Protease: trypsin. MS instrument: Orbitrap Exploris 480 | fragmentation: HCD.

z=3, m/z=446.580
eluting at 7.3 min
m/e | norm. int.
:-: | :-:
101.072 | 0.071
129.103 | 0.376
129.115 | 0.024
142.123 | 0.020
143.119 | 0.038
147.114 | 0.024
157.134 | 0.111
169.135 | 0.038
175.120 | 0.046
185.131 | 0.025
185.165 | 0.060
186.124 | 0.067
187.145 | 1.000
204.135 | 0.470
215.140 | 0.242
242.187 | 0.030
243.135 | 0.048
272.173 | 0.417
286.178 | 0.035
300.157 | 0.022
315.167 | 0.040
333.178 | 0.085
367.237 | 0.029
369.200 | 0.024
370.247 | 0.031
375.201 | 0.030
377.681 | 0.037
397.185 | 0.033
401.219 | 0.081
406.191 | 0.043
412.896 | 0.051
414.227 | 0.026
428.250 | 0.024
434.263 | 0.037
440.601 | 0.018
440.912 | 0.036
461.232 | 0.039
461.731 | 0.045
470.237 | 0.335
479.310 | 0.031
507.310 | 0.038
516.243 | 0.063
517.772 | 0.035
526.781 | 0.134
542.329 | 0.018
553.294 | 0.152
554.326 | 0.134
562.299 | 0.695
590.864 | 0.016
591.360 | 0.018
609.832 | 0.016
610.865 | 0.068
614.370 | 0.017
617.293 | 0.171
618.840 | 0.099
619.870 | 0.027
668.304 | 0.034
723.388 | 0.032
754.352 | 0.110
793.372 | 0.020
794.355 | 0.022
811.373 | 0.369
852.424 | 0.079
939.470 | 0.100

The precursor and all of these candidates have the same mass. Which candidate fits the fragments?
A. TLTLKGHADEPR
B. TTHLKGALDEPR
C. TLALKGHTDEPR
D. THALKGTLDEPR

TLALKGHTDEPR, labeled C.

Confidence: 0.99
Peaks accounted for:
  187.145 a2
  562.299 y10^2+
  272.173 y2
  811.373 y7
  470.237 y8^2+
  215.140 b2
  617.293 y5
  553.294 y10-18^2+
  526.781 y9^2+
  157.134 internal LA-28
  754.352 y6
  939.470 y8
  618.840 y11^2+
  401.219 y3
  186.124 internal KG
  516.243 y4
  412.896 y11^3+
  175.120 y1
  461.731 y8-18^2+ iso1
  406.191 y7^2+
  461.232 y8-18^2+
  377.681 y6^2+
  517.772 y9-18^2+
  286.178 b3
  397.185 y7-18^2+
  370.247 internal ALKG
  242.187 internal LK
  375.201 y10^3+
  185.131 internal LA
  129.115 Imm-R
  794.355 y7-17
  609.832 y11-18^2+